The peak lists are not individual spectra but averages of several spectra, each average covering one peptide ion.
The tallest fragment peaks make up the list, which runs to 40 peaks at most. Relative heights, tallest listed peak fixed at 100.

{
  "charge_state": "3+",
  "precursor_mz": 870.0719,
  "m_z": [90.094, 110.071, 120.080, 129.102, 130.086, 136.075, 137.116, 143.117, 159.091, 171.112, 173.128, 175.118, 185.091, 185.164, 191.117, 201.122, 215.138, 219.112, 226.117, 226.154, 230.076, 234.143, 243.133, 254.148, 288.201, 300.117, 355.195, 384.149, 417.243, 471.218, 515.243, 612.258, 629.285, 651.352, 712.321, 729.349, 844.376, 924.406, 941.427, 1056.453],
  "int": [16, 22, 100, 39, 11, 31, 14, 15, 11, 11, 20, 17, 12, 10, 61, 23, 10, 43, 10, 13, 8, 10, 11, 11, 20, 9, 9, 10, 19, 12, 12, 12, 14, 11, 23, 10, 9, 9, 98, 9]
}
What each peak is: 234.143 = y2 +SK, 171.112 = b2 +GL, 129.102 = y1-H2O, 130.086 = y1-NH3, 143.117 = a2, 355.195 = internal PKE, 120.080 = imm(F), 136.075 = imm(Y)
Peptide: GLIEEM[Oxidation]ASAYEDPKEVIE[Carboxy]FYSK
How sure: very low
Also possible: GLIEEM[Oxidation]ASAYEDPKE[Carboxy]VIEFYSK [very low]; GLIEEM[Oxidation]ASAYE[Carboxy]DPKEVIEFYSK [very low]; GLIE[Carboxy]EM[Oxidation]ASAYEDPKEVIEFYSK [very low]
These differ only in where the modification sits.

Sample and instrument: The sample was taken from Escherichia coli. Fragmented using HCD.